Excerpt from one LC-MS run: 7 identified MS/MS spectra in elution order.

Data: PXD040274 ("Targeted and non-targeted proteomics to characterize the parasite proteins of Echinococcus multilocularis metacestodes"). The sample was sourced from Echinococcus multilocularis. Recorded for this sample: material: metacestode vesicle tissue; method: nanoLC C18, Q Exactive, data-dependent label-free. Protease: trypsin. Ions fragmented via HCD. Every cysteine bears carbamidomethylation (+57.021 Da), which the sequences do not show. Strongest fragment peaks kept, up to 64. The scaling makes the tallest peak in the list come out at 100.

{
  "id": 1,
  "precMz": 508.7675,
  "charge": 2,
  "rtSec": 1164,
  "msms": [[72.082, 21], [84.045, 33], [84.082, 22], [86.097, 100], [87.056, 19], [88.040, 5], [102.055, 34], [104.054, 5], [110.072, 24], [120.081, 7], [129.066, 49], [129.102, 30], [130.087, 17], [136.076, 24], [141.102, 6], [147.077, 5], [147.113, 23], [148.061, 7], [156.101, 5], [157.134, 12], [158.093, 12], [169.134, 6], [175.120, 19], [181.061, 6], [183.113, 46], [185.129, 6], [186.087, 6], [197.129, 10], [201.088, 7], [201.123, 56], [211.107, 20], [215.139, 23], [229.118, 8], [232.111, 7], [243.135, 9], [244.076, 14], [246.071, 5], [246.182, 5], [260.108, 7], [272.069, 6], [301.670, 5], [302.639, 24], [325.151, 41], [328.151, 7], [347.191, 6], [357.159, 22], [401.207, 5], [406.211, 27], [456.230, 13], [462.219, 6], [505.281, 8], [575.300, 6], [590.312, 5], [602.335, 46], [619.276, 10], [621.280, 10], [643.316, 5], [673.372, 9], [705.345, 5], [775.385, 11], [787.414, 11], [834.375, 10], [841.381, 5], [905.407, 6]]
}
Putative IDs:
  EVNAPVCVK picked at isotope +1 - very strong
Modifications: only the fixed ones
Intensity explained: 46%
Organism: Echinococcus multilocularis
Interpreted peaks:
147.113: y1+
246.182: y2+
406.211: y3+
505.281: y4+
602.335: y5+
301.670: y5++
673.372: y6+
787.414: y7+
229.118: b2+
129.102: y1-H2O+
130.087: y1-NH3+
211.107: b2-H2O+
325.151: b3-H2O+
102.055: a1+
201.123: a2+
357.159: int PVC
456.230: int PVCV
72.082: immonium V
84.045: immonium E-H2O
84.082: immonium K-NH3
87.056: immonium N

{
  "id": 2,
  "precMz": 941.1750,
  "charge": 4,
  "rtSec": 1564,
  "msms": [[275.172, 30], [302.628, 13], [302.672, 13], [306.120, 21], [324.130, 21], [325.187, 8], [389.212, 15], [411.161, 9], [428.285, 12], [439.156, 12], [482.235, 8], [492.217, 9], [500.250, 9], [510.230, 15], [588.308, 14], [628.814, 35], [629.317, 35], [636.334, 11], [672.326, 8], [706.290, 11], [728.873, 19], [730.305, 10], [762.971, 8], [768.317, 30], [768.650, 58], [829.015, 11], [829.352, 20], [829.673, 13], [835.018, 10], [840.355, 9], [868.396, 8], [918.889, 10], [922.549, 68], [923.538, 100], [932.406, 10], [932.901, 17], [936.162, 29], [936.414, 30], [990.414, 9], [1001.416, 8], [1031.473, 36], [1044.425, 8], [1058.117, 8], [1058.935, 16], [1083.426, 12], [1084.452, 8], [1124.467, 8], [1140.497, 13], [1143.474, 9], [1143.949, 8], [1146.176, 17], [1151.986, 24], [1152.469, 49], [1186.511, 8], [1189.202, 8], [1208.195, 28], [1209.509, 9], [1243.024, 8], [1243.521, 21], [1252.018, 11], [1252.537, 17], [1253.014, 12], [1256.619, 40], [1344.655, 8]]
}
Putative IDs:
  HGESVYNQENRFCGWHDADLSPKGEQEAQNAGK picked at isotope +3 - strong
Modifications: only the fixed ones
Intensity explained: 54%
Organism: Echinococcus multilocularis
Interpreted peaks:
275.172: y3+
389.212: y4+
588.308: y6+
1031.473: y10+
1256.619: y12+
628.814: y12++
672.326: y13++
728.873: y14++
324.130: b3+
411.161: b4+
510.230: b5+
1044.425: b9+
932.901: b15++
1001.416: b16++
1058.935: b17++
706.290: b17+++
1151.986: b19++
768.317: b19+++
1252.018: b21++
835.018: b21+++
500.250: y5-NH3+
1140.497: y21-H2O++
306.120: b3-H2O+
492.217: b5-H2O+
1243.024: b21-H2O++
1243.521: b21-NH3++
482.235: a5+
936.162: parent-NH3++++
439.156: int HDAD
629.317: y12++ iso1
768.650: b19+++ iso1
936.414: parent-NH3++++ iso1

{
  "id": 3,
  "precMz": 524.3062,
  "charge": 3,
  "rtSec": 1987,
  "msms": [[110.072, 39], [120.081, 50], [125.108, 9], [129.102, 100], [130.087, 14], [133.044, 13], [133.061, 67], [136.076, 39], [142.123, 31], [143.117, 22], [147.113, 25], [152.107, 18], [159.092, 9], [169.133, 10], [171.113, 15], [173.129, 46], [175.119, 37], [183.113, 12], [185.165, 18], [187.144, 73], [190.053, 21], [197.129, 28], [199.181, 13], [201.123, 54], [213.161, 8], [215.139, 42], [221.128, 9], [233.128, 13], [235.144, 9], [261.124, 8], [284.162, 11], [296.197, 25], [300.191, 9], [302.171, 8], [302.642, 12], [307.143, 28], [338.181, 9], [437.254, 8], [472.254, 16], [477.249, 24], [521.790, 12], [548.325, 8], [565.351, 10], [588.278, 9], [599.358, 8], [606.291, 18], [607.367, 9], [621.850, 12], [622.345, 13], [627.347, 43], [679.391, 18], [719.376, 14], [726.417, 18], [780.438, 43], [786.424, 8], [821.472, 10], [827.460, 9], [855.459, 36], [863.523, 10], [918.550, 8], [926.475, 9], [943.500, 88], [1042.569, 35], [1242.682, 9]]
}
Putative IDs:
  LTLSLVYTNKVYR picked at isotope +1 - very strong
Modifications: none
Intensity explained: 36%
Organism: Echinococcus multilocularis
Interpreted peaks:
175.119: y1+
338.181: y2+
437.254: y3+
565.351: y4+
679.391: y5+
780.438: y6+
943.500: y7+
472.254: y7++
1042.569: y8+
521.790: y8++
1242.682: y10+
621.850: y10++
215.139: b2+
548.325: y4-NH3+
926.475: y7-NH3+
197.129: b2-H2O+
187.144: a2+
284.162: int TLS-H2O
300.191: int SLV
302.171: int TLS
136.076: immonium Y

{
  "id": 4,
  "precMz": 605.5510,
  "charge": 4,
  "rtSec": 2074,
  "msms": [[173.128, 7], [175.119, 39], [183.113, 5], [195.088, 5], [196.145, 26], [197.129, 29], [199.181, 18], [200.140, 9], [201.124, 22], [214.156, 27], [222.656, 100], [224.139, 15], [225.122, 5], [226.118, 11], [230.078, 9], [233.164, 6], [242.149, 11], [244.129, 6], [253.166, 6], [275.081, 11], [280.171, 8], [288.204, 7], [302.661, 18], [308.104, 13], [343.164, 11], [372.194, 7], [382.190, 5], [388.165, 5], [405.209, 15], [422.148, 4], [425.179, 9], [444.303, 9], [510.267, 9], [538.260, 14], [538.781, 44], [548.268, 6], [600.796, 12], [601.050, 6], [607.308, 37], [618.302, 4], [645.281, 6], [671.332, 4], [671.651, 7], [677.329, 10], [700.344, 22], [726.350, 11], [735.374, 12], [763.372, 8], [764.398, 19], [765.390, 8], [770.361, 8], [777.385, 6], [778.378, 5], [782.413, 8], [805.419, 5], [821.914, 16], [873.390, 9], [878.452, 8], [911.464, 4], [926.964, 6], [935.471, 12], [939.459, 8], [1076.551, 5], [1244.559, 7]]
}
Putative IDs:
  QLFCNIDKWHGLSMEDIRR picked at isotope +1 - very strong
Modifications: only the fixed ones
Intensity explained: 68%
Organism: Echinococcus multilocularis
Interpreted peaks:
175.119: y1+
444.303: y3+
222.656: y3++
280.171: y4++
510.267: y8++
1076.551: y9+
538.781: y9++
607.308: y10++
405.209: y10+++
764.398: y12++
821.914: y13++
548.268: y13+++
878.452: y14++
935.471: y15++
677.329: y16+++
726.350: y17+++
242.149: b2+
700.344: b11++
926.964: y15-NH3++
224.139: b2-H2O+
225.122: b2-NH3+
372.194: b3-NH3+
645.281: b5-H2O+
873.390: b7-H2O+
214.156: a2+
600.796: parent-H2O++++
601.050: parent-NH3++++
173.128: int LS-CO
183.113: int LS-H2O
195.088: int HG
201.124: int LS
244.129: int DK
275.081: int CN
308.104: int FC
343.164: int NID
388.165: int CNI
422.148: int FCN

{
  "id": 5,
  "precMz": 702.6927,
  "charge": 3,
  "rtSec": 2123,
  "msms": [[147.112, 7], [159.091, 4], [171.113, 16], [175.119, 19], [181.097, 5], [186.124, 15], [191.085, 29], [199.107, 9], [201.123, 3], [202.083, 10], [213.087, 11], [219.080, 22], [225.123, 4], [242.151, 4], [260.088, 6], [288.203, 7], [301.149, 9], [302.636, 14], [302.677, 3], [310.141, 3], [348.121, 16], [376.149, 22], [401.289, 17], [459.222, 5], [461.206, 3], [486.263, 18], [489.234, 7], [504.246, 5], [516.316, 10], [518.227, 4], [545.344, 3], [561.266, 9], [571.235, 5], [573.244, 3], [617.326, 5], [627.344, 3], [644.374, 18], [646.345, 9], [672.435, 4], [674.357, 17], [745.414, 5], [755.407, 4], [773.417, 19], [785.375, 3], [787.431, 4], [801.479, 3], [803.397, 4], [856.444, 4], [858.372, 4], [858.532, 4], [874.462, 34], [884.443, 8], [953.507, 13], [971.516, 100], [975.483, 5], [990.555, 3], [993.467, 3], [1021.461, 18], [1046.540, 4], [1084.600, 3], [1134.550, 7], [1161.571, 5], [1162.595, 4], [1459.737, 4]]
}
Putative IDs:
  SMELGKPDYIPTEQDILR picked at isotope +1 - very strong
Modifications: none
Intensity explained: 73%
Organism: Echinococcus multilocularis
Interpreted peaks:
175.119: y1+
288.203: y2+
401.289: y3+
516.316: y4+
644.374: y5+
773.417: y6+
874.462: y7+
971.516: y8+
486.263: y8++
1084.600: y9+
1459.737: y12+
219.080: b2+
348.121: b3+
461.206: b4+
518.227: b5+
1021.461: b9+
1134.550: b10+
627.344: y5-NH3+
755.407: y6-H2O+
856.444: y7-H2O+
953.507: y8-H2O+
191.085: a2+
993.467: a9+
171.113: int LG
181.097: int PT-H2O
186.124: int GK
199.107: int PT
213.087: int PD
376.149: int PDY
489.234: int PDYI
504.246: int KPDY
571.235: int PTEQD

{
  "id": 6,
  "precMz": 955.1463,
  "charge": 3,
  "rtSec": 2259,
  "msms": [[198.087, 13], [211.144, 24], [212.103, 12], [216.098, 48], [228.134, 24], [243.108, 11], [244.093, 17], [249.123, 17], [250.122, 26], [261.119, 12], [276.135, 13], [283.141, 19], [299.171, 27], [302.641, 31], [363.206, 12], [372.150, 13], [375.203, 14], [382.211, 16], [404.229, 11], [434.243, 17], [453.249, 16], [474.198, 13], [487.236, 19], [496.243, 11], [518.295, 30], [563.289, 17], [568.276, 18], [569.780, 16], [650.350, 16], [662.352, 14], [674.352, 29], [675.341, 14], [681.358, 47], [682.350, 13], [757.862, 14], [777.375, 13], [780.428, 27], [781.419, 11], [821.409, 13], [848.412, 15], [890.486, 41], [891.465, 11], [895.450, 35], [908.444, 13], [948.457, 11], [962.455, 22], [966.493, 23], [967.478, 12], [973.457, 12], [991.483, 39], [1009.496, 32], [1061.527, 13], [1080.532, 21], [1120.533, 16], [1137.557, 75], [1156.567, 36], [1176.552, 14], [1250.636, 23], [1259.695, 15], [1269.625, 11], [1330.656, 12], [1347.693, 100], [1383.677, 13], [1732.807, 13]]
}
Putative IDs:
  KFQNTTTSTFLNMPIGNADVYGNTVK picked at isotope +2 - very strong
Modifications: none
Intensity explained: 65%
Organism: Echinococcus multilocularis
Interpreted peaks:
518.295: y5+
681.358: y6+
780.428: y7+
895.450: y8+
966.493: y9+
1080.532: y10+
1137.557: y11+
1250.636: y12+
1347.693: y13+
674.352: y13++
404.229: b3+
821.409: b7+
908.444: b8+
1009.496: b9+
1156.567: b10+
1269.625: b11+
1383.677: b12+
757.862: b13++
891.465: b16++
948.457: b17++
1120.533: y11-NH3+
1330.656: y13-NH3+
991.483: b9-H2O+
496.243: b9-H2O++
569.780: b10-H2O++
198.087: int NT-H2O
211.144: int PI
216.098: int NT
228.134: int LN
243.108: int QN
249.123: int TF
276.135: int FQ
375.203: int FLN
382.211: int PIGN
453.249: int PIGNA
568.276: int PIGNAD

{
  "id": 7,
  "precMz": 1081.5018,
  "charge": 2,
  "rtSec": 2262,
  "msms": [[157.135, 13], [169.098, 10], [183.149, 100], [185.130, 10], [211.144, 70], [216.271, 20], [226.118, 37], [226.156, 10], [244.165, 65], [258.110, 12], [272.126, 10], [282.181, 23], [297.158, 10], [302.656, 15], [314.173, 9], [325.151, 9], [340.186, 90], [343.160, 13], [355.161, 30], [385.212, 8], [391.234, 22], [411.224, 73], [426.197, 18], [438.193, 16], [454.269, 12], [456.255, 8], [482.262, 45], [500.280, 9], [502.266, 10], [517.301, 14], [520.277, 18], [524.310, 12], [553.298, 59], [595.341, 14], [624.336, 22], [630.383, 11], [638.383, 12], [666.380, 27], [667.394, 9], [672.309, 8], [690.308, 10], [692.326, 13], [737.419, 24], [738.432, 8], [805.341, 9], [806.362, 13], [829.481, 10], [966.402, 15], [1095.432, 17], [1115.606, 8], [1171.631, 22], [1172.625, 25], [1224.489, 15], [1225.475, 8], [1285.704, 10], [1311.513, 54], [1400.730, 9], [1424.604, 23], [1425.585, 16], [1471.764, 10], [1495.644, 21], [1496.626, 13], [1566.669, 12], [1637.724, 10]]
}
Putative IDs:
  ALPIEAAALSEECNGDEFPK picked at isotope +1 - strong
Modifications: only the fixed ones
Intensity explained: 56%
Organism: Echinococcus multilocularis
Interpreted peaks:
244.165: y2+
391.234: y3+
520.277: y4+
692.326: y6+
806.362: y7+
966.402: y8+
1095.432: y9+
1224.489: y10+
1311.513: y11+
1424.604: y12+
1495.644: y13+
1566.669: y14+
1637.724: y15+
185.130: b2+
282.181: b3+
524.310: b5+
595.341: b6+
666.380: b7+
737.419: b8+
226.156: y2-H2O+
502.266: y4-H2O+
157.135: a2+
638.383: a7+
272.126: int EAA
314.173: int IEA
340.186: int PIE
343.160: int EAAA
411.224: int PIEA
482.262: int PIEAA
553.298: int PIEAAA